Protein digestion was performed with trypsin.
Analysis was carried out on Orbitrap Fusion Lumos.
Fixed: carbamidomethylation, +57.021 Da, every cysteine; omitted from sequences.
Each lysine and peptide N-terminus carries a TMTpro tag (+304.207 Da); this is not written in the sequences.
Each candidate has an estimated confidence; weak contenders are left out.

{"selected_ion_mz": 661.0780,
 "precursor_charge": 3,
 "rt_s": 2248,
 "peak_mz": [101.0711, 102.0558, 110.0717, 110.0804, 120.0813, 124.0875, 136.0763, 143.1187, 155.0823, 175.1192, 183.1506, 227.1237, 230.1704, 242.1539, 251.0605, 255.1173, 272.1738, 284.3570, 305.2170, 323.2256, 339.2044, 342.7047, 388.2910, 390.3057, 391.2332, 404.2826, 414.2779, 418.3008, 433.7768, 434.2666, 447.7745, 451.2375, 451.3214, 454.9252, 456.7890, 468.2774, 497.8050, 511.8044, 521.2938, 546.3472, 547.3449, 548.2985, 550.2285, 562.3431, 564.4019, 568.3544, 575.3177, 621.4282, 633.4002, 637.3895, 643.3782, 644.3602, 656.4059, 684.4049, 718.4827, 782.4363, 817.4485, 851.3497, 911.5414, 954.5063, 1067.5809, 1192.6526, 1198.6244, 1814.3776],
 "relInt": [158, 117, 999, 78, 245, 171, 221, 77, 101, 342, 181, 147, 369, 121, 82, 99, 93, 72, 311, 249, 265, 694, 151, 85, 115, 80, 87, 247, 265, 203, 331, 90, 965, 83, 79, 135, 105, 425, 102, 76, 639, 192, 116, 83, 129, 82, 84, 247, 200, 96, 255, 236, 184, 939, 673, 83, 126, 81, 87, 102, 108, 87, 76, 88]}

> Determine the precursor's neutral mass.
1980.212 Da [(m/z − 1.00728) × 3].

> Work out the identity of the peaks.
101.0711 [immonium Q], 102.0558 [immonium E], 110.0717 [immonium H], 155.0823 [internal PG], 305.2170 [whole tag], 339.2044 [internal PLQ], 342.7047 [b3++], 390.3057 [a1+], 391.2332 [b4++], 418.3008 [b1+], 447.7745 [b5++], 451.3214 [y1+], 511.8044 [b6++], 547.3449 [b2+], 564.4019 [y2+], 621.4282 [y3+], 656.4059 [a3+], 684.4049 [b3+], 718.4827 [y4+]

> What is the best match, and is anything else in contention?
LEHPLQLQPGLK
Conf.: 0.99